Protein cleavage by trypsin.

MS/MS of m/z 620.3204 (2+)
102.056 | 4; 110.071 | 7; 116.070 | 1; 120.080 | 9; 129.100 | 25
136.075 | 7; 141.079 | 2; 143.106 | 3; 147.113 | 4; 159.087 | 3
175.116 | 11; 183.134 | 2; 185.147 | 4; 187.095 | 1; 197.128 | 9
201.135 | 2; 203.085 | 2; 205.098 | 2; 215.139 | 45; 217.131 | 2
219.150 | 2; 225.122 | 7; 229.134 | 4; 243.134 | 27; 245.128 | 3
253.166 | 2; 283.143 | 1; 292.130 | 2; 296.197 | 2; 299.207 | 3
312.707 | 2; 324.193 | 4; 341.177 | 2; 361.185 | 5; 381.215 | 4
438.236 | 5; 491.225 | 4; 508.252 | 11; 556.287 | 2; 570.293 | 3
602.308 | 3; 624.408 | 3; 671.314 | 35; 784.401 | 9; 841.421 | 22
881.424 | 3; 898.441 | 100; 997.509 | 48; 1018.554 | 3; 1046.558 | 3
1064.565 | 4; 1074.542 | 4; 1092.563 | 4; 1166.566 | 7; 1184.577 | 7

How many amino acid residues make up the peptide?
Its length is 11 residues.

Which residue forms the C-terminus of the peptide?
R = arginine.

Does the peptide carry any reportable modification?
The answer is no.

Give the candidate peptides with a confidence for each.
{"ELVGGIYFGER": "secure, 99%"}

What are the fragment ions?
a1: 102.056
immonium F: 120.080
immonium Y: 136.075
int(FG): 205.098
a2: 215.139
b2-H2O: 225.122
b2: 243.134
b3-H2O: 324.193
y3: 361.185
b4-H2O: 381.215
b5-H2O: 438.236
y4-NH3: 491.225
y4: 508.252
y5: 671.314
y6: 784.401
y7: 841.421
y8: 898.441
y9: 997.509

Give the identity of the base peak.
The ion y8 gives the peak at m/z 898.441; it corresponds to the last 8 residues (GGIYFGER), charge 1+.